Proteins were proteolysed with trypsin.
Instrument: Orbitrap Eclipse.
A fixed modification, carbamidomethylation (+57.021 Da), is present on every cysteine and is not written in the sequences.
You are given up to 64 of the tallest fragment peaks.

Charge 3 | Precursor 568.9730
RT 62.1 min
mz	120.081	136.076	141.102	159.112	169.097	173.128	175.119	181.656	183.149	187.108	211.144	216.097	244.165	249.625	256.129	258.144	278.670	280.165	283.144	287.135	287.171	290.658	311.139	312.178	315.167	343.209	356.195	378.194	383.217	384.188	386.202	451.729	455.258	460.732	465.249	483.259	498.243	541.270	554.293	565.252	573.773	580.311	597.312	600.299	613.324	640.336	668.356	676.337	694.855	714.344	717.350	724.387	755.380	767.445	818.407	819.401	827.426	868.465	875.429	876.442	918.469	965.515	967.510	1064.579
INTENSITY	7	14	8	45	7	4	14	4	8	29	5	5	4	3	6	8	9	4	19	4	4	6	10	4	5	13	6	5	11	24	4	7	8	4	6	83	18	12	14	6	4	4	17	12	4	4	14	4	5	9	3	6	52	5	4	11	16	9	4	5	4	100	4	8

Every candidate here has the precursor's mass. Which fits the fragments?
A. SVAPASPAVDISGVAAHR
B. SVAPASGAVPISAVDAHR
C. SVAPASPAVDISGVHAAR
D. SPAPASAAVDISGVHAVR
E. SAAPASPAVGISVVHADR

B, SVAPASGAVPISAVDAHR.

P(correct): 99%
Explained peaks:
y9+ 965.515
y9++ 483.259
y7+ 755.380
a2+ 159.112
b2+ 187.108
int. PASGA 384.188
y4+ 498.243
y5+ 597.312
y1+ 175.119
y3+ 383.217
y8+ 868.465
y10+ 1064.579
b3+ 258.144
int. PI-CO 183.149
b2-H2O+ 169.097
int. PAS 256.129
y15++ 724.387
int. ASG 216.097
y7++ 378.194
int. PI 211.144
int. SGAV 315.167
int. ASGA 287.135
y2+ 312.178
y13++ 640.336
y4++ 249.625